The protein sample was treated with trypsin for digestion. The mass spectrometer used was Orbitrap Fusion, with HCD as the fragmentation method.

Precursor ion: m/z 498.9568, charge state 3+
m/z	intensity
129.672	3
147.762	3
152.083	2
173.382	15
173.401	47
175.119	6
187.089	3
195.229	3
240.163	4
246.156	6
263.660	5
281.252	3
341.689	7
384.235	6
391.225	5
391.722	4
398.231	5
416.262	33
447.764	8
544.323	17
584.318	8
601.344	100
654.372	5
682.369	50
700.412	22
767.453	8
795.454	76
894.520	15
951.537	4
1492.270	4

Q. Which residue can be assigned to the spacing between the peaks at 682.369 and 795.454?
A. Here the gap is 113.085, a match for leucine or isoleucine (L/I) with its residue mass of 113.084.

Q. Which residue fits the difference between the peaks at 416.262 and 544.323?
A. The separation is 128.061, consistent with glutamine (Q) at residue mass 128.059.

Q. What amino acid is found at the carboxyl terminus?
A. Arginine, written R.

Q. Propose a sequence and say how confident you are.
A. WRLPELVGQGIAR
Match probability: 0.99

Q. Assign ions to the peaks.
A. 175.119 -> y1, 246.156 -> y2, 341.689 -> b5^2, 398.231 -> b6^2, 416.262 -> y4, 447.764 -> b7^2, 544.323 -> y5, 584.318 -> y6-NH3, 601.344 -> y6, 654.372 -> a5, 682.369 -> b5, 700.412 -> y7, 767.453 -> a6, 795.454 -> b6, 894.520 -> b7, 951.537 -> b8

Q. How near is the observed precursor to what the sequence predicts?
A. The calculated m/z comes out at 498.9562, for an error of +1.3 ppm.

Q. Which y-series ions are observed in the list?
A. y1, y2, y4, y5, y6 and y7.